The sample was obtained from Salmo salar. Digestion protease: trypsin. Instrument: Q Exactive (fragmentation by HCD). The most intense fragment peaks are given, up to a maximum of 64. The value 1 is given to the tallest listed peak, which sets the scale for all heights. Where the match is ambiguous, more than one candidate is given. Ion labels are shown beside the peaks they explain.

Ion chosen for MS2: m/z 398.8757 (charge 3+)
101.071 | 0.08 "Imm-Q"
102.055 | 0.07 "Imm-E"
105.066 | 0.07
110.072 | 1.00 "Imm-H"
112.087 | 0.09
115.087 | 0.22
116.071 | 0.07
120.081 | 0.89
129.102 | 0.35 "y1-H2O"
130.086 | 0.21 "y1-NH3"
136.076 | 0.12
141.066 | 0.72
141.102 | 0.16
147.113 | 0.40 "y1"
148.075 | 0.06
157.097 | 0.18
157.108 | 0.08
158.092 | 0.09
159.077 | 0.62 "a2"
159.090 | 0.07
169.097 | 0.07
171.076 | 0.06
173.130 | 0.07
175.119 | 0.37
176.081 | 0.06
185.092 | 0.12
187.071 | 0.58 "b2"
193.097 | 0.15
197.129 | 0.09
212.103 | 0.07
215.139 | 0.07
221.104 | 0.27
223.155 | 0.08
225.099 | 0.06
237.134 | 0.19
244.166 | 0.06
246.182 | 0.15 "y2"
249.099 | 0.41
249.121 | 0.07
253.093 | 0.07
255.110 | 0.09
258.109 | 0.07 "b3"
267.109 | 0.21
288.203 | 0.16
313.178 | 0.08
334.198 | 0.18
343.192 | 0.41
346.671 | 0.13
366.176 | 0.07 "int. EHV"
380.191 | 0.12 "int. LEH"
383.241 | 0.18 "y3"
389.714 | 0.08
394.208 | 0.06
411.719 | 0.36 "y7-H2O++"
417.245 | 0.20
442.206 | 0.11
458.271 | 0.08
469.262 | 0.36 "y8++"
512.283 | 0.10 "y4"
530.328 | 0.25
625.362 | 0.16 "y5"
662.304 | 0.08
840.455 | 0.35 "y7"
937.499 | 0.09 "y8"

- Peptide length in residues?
  Residues: 11.

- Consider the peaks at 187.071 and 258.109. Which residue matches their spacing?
  Measured gap 71.038 versus residue mass 71.037: a match to alanine (A).

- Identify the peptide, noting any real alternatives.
  ADAPSQLEHVK (secure)

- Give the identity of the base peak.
  Ion: Imm-H. m/z: 110.072. Corresponds to the immonium ion of histidine.

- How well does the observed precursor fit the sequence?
  The calculated value is m/z 398.8753, and the resulting error is +1.0 ppm.

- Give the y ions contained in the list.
  y1, y2, y3, y4, y5, y7 and y8.

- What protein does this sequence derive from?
  Apolipoprotein A-I (apoa1, P27007), residues 23 to 33; it is shared, with other genes numbering 2.